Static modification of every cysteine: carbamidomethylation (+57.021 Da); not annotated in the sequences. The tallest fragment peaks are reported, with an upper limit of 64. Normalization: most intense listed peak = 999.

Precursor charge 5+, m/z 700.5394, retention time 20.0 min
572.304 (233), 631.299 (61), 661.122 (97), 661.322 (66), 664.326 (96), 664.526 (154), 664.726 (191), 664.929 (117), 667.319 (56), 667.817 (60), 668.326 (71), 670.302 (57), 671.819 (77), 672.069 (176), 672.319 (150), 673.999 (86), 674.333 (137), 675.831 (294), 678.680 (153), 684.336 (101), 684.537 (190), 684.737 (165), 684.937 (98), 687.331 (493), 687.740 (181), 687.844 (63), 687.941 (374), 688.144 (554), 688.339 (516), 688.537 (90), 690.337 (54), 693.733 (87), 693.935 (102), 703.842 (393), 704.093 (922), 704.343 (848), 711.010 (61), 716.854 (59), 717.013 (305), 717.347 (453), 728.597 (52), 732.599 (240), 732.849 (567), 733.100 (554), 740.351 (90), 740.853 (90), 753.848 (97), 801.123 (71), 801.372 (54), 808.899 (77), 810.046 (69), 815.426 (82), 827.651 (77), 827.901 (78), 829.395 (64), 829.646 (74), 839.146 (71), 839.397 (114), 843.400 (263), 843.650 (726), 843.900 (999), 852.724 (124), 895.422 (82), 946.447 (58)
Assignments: y11++ (753.848) | y15++ (946.447) | y15+++ (631.299) | y16+++ +K (673.999) | y17+++ +E (717.013) | y20+++ +EYD (852.724) | y21+++ +K (895.422) | b6+ (572.304) | b7+ +D (687.331) | b8+ +K (815.426) | b12++ (675.831) | b13++ +E (740.351) | b7-NH3+ (670.302) | b12-NH3++ (667.319) | precursor-CH4SO^5 (687.740) | b12-NH3++ 13C (667.817) | y16+++ 13C (674.333) | precursor-CH4SO^5 13C (687.941) | precursor-CH4SO^5 13C2 (688.144) | precursor-CH4SO^5 13C3 (688.339) | y17+++ 13C (717.347) | b13++ 13C (740.853)
Hits:
1) KGLSADDKKEYDEKAAKDKERYQKEM[Oxidation]ESY, 0.90
PTMs: oxidation on M26
Theoretical neutral mass: 3497.6620 Da
Matched intensity: 34%
Backbone bonds with an ion: 8 of 28
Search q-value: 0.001
Protein match: Uncharacterized protein (CHLRE_06g261450v5, A8HXE1)
Observed mass: 3497.661 Da

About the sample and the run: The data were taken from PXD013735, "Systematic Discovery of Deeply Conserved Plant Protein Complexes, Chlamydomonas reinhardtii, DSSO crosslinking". Sampled organism(s): Chlamydomonas reinhardtii. Conditions of this sample: run type: fraction series; strain: UTEX 90; material: whole-cell native extract; treatment: DSSO crosslinking (0.5 mM, 1 hour); extract: size exclusion chromatography fraction of native extract; fraction: SEC fraction 15. Protein cleavage by chymotrypsin. Setup: Orbitrap Fusion Lumos, CID.